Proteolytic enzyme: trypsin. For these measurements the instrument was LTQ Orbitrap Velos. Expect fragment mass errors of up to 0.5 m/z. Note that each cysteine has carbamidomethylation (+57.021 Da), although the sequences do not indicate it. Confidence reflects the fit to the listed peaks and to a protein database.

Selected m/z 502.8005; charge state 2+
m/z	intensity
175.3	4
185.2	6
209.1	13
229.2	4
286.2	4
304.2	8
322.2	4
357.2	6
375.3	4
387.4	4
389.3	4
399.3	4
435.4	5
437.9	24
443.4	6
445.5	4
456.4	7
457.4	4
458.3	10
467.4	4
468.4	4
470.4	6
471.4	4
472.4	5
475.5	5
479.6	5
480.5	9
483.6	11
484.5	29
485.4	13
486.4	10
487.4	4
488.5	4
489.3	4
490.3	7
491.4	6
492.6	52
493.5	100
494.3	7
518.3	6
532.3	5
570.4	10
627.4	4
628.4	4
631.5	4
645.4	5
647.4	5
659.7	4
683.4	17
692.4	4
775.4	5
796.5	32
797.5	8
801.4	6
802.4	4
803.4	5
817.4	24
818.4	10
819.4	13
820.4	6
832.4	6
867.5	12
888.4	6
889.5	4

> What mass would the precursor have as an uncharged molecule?
It comes to 1003.586 Da, via (m/z − 1.00728) × 2.

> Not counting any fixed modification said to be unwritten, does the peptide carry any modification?
No reportable modification.

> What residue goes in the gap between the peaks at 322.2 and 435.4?
The two peaks differ by 113.2; this matches leucine or isoleucine (L/I), residue mass 113.1.

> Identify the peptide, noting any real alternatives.
1) HALLNPLAR 99%

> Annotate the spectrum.
y1 = 175.3, b2 = 209.1, b3-18 = 304.2, b3 = 322.2, b4 = 435.4, y4 = 456.4, p-18^2+ = 493.5, b5-17 = 532.3, y5 = 570.4, y6 = 683.4, y7 = 796.5, y7 iso1 = 797.5, y8 = 867.5

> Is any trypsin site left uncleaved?
None.